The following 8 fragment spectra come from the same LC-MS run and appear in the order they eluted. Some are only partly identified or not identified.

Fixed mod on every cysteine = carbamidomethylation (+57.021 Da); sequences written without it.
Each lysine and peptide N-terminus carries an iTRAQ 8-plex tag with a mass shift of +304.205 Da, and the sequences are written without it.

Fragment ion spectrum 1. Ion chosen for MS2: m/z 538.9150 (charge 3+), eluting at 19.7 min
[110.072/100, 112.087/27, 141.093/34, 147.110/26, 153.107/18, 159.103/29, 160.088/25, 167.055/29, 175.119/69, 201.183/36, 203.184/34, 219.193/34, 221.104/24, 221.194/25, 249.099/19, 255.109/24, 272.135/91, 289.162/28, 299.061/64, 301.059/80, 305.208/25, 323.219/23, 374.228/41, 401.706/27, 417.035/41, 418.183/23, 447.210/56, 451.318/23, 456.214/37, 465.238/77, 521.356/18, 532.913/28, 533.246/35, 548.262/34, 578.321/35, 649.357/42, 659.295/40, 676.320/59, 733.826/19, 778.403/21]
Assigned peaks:
* 175.119 = y1
* 289.162 = y2
* 548.262 = y4
* 676.320 = y5
* 465.238 = b1
* 578.321 = b2
* 649.357 = b3
* 272.135 = y2-NH3
* 659.295 = y5-NH3
* 532.913 = p-H2O+++
* 533.246 = p-NH3+++
* 110.072 = immonium H
* 112.087 = immonium R-NH3
Candidates: {"CIAEHQVCNR, carrying an aluminium ion in place of three protons (+23.958 Da) at an undetermined site": "90%"}
Precursor neutral mass: 1613.723 Da

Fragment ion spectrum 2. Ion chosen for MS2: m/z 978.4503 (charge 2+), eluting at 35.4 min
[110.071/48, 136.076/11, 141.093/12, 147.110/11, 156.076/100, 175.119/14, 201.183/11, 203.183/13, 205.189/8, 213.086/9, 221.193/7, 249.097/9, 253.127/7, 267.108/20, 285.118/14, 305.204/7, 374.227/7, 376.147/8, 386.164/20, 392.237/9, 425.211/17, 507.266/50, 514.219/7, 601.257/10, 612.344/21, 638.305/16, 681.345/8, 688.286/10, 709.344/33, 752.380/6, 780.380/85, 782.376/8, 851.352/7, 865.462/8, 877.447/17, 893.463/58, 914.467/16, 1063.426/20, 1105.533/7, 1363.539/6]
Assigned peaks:
* 156.076 = y1
* 285.118 = y2
* 386.164 = y3
* 514.219 = y5
* 601.257 = y6
* 688.286 = y7
* 851.352 = y8
* 1063.426 = y10
* 392.237 = b1
* 507.266 = b2
* 638.305 = b3
* 709.344 = b4
* 780.380 = b5
* 893.463 = b6
* 1105.533 = b8
* 267.108 = y2-H2O
* 681.345 = a4
* 213.086 = internal PD
* 376.147 = internal PDY
* 110.071 = immonium H
* 136.076 = immonium Y
Candidates: {"SDMAAIPDYSSGATEH": "99%"}
Theoretical neutral mass: 1954.8885 Da
Error: -1.3 ppm
Organism: Penaeus vannamei
Precursor neutral mass: 1954.886 Da
Residues the ladder does not order: P7-D8, G12-A13

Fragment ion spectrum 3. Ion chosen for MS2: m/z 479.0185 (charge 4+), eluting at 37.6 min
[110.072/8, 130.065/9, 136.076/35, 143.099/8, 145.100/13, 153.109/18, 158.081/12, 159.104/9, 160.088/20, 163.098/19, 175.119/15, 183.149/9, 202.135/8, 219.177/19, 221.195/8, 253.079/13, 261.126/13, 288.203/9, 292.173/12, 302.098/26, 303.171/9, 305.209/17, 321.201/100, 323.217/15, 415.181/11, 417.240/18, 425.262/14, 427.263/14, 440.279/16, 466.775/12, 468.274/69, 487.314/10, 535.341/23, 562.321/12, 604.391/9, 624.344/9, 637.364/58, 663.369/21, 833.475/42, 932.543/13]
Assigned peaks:
* 175.119 = y1
* 288.203 = y2
* 425.262 = y3
* 562.321 = y4
* 663.369 = y5
* 833.475 = y7
* 417.240 = y7++
* 932.543 = y8
* 466.775 = y8++
* 468.274 = b1
* 440.279 = a1
* 302.098 = internal N(deam)GE
* 415.181 = internal N(deam)GEL
* 110.072 = immonium H
* 136.076 = immonium Y
Candidates: {"YVN(deam)GELVGITHHIR": "90%"}
Theoretical neutral mass: 1912.0474 Da
Error: -1.3 ppm
Organism: Penaeus vannamei
Precursor neutral mass: 1912.045 Da
Residues the ladder does not order: V2-L6, G8-I9

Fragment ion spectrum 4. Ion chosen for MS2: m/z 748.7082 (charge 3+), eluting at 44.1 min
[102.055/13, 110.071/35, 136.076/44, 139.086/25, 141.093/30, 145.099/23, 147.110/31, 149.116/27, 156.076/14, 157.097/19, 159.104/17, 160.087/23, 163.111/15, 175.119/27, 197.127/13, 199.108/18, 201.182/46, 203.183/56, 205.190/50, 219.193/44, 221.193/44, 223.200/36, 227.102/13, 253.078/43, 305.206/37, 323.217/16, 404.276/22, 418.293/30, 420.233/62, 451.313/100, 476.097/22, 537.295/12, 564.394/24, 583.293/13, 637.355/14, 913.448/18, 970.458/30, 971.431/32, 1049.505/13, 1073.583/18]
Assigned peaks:
* 451.313 = y1
* 564.394 = y2
* 1073.583 = y6
* 537.295 = y6++
* 637.355 = y8++
* 420.233 = b1
* 583.293 = b2
* 971.431 = b6
* 136.076 = immonium Y
Candidates: {"DYTGDDVTPENFLK with a sodium ion in place of a proton (+21.982 Da) (unlocalised)": "40%"}
Precursor neutral mass: 2243.103 Da

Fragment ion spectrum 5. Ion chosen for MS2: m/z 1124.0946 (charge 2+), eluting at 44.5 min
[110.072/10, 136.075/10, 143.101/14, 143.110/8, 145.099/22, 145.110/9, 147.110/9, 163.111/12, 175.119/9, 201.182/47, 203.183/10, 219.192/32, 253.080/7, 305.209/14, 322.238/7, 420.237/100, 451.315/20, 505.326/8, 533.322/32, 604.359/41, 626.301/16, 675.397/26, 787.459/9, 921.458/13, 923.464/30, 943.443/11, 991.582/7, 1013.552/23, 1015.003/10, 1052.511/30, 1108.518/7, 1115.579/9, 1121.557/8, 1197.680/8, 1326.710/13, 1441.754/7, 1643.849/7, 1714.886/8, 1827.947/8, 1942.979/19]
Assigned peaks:
* 451.315 = y1
* 1013.552 = y6
* 1197.680 = y8
* 1326.710 = y9
* 1441.754 = y10
* 1643.849 = y12
* 1714.886 = y13
* 1827.947 = y14
* 420.237 = b1
* 533.322 = b2
* 604.359 = b3
* 675.397 = b4
* 921.458 = b6
* 1121.557 = b8
* 505.326 = a2
* 1115.579 = p-NH3++
Candidates: {"DLAAMDEAIPESNLK and a sodium ion in place of a proton (+21.982 Da), position not fixed by the fragments": "90%"}
Precursor neutral mass: 2246.175 Da

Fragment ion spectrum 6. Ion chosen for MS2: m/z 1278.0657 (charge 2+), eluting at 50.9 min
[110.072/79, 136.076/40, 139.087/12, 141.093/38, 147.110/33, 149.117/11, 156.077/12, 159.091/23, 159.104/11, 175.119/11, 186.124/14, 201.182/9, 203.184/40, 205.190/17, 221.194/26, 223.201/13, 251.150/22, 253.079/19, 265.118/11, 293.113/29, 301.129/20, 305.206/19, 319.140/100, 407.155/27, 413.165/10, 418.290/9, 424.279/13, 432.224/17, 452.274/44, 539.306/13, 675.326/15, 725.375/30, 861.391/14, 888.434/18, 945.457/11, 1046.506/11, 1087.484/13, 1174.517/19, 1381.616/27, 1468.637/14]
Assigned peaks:
* 319.140 = y2
* 432.224 = y3
* 675.326 = y5
* 861.391 = y7
* 1087.484 = y9
* 1174.517 = y10
* 452.274 = b1
* 539.306 = b2
* 725.375 = b4
* 888.434 = b5
* 945.457 = b6
* 1046.506 = b7
* 1381.616 = b10
* 1468.637 = b11
* 301.129 = y2-H2O
* 424.279 = a1
* 251.150 = internal LH
* 265.118 = internal EY-CO
* 293.113 = internal EY
* 407.155 = internal GEYG
* 413.165 = internal PEGE
* 110.072 = immonium H
* 136.076 = immonium Y
* 159.091 = immonium W
Candidates: {"FSGEYGTGYDSPEGEGWLHY": "99%"}
Theoretical neutral mass: 2554.1232 Da
Error: -2.5 ppm
Organism: Penaeus vannamei
Precursor neutral mass: 2554.117 Da
Residues the ladder does not order: G3-E4, G8-D10, P12-E13, G14-E15, G16-W17, H19-Y20

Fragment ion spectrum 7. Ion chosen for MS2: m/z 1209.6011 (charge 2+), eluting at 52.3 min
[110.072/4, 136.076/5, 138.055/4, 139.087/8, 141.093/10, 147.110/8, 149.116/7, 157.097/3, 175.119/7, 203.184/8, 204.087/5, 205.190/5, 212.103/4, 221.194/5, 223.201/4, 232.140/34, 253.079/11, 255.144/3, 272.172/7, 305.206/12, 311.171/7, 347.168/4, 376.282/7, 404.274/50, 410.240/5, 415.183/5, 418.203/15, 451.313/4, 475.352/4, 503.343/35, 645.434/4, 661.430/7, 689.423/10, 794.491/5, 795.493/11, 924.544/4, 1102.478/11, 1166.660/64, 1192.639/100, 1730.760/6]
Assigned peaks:
* 175.119 = y1
* 232.140 = y2
* 347.168 = y3
* 418.203 = y4
* 1102.478 = y10
* 404.274 = b1
* 503.343 = b2
* 689.423 = b3
* 376.282 = a1
* 475.352 = a2
* 661.430 = a3
* 136.076 = immonium Y
Candidates: {"VVWPDISTNGTFYTDAN(deam)GR": "90%"}
Theoretical neutral mass: 2417.1806 Da
Error: +2.9 ppm
Organism: Penaeus vannamei
Precursor neutral mass: 2417.188 Da
Residues the ladder does not order: P4-N9, G10-D15

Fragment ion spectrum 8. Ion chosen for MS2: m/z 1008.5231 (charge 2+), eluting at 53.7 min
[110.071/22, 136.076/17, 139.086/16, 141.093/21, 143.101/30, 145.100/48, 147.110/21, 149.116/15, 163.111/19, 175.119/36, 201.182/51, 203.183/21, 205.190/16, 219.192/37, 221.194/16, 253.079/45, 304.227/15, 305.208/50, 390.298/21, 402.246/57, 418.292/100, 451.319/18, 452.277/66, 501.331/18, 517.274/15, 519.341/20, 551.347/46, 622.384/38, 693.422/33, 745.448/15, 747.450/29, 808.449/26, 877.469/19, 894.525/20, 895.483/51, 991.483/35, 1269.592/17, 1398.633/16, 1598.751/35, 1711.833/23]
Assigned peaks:
* 175.119 = y1
* 402.246 = y3
* 517.274 = y4
* 991.483 = y8
* 1269.592 = y10
* 1398.633 = y11
* 1598.751 = y13
* 418.292 = b1
* 519.341 = b2
* 747.450 = b4
* 894.525 = b5
* 501.331 = b2-H2O
* 390.298 = a1
Candidates: {"ITVEFMPTFEDQVR": "99%"}
Theoretical neutral mass: 2015.0341 Da
Error: -1.2 ppm
Organism: Penaeus vannamei
Precursor neutral mass: 2015.032 Da
Residues the ladder does not order: P7-E10, Q12-V13

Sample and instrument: The sample comes from Penaeus vannamei. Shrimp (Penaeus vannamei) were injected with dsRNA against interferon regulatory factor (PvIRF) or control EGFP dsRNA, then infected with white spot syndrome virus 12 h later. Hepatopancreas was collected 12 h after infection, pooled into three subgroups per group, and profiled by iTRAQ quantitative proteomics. The sample: material: hepatopancreas; treatment: white spot syndrome virus infection; time: 12 h post infection. Digestion was done with trypsin. Tandem mass spectra were obtained on Q Exactive HF.